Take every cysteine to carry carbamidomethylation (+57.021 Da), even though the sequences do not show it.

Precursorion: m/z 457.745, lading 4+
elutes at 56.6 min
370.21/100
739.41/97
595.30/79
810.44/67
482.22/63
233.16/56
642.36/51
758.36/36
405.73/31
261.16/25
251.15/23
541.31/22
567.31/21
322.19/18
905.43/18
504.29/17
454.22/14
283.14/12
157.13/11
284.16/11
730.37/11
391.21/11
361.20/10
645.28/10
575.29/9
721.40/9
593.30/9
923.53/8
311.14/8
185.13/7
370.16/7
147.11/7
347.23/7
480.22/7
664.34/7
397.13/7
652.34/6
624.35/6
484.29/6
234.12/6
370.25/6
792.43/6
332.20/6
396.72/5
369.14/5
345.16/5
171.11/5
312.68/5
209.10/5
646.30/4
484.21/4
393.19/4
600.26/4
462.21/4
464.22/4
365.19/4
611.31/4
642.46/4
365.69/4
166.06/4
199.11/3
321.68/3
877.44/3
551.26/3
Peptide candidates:
#1 IHACLYFIAPTGHSLK | very strong
Bonds covered: 13 of 15
Protein's organism: Mus musculus
Precursor neutral mass: 1826.951 Da
Peaks accounted for: 147.11: y1+, 157.13: int IA-CO, 171.11: int PT-CO, 185.13: int IA, 199.11: int PT, 209.10: int HA, 233.16: int FI-CO, 251.15: b2+, 261.16: int FI, 283.14: int YF-CO, 311.14: int YF, 312.68: y6-H2O++, 321.68: y6++, 322.19: b3+, 332.20: int FIA, 345.16: int ACL, 347.23: y3+, 361.20: y7-H2O++, 369.14: int HAC, 370.21: y7++, 393.19: int PTGH, 396.72: y8-H2O++, 405.73: y8++, 454.22: a4+, 480.22: int PTGHS, 482.22: b4+, 484.29: y4+, 541.31: y5+, 567.31: a5+, 593.30: int PTGHSL, 595.30: b5+, 624.35: y6-H2O+, 642.36: y6+, 721.40: y7-H2O+, 730.37: a6+, 739.41: y7+, 758.36: b6+, 792.43: y8-H2O+, 810.44: y8+, 877.44: a7+, 905.43: b7+, 923.53: y9+

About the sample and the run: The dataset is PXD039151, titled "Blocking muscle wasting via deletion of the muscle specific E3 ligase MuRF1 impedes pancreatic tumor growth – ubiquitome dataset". The sample was taken from Mus musculus. The sample: material: tibialis anterior muscle (pooled); extract: diGly (K-ε-GG) ubiquitin remnant peptide enrichment. Proteins were proteolysed with trypsin. The peptide ions were fragmented by HCD; the mass spectrometer was Orbitrap Fusion Lumos.